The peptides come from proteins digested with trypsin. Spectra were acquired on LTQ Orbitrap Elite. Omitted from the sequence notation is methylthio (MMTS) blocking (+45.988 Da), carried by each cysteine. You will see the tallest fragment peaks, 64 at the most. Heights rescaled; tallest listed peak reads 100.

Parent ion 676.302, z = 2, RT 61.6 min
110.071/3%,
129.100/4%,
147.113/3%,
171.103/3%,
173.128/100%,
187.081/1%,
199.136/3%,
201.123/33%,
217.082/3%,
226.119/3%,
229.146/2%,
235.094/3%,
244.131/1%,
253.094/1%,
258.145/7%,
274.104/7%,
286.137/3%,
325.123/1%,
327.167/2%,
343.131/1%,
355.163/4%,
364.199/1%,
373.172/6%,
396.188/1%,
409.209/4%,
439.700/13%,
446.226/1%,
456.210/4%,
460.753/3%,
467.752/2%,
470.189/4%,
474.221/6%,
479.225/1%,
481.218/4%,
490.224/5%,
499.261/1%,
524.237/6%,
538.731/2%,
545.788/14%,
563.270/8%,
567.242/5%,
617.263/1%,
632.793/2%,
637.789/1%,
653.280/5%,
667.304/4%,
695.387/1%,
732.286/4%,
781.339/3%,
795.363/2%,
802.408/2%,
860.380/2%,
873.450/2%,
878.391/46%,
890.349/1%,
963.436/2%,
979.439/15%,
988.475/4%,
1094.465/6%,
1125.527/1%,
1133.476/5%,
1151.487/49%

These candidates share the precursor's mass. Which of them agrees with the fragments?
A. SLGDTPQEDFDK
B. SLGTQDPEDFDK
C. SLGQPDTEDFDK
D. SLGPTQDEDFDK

Option A, SLGDTPQEDFDK. Matched b and y ions stand at 16 for A, 9 for B, 9 for C and 9 for D.

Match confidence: confident
Peak labels: 173.13 [a2], 1151.49 [y10], 878.39 [y7], 201.12 [b2], 979.44 [y8], 439.70 [y7(2+)], 274.10 [int GDT], 258.15 [b3], 1094.47 [y9], 474.22 [b5], 373.17 [b4], 524.24 [y4], 653.28 [y5], 1133.48 [y10-18], 567.24 [y10-18(2+)], 490.22 [y8(2+)], 481.22 [y8-18(2+)], 409.21 [y3], 456.21 [b5-18], 732.29 [int PQEDFD], 667.30 [precursor-18(2+)], 470.19 [int PQED], 355.16 [b4-18], 147.11 [y1], 226.12 [int PQ], 781.34 [y6], 217.08 [int DT], 860.38 [y7-18], 327.17 [int TPQ], 538.73 [y9-18(2+)], 632.79 [y11(2+)], 244.13 [y2-18], 446.23 [a5]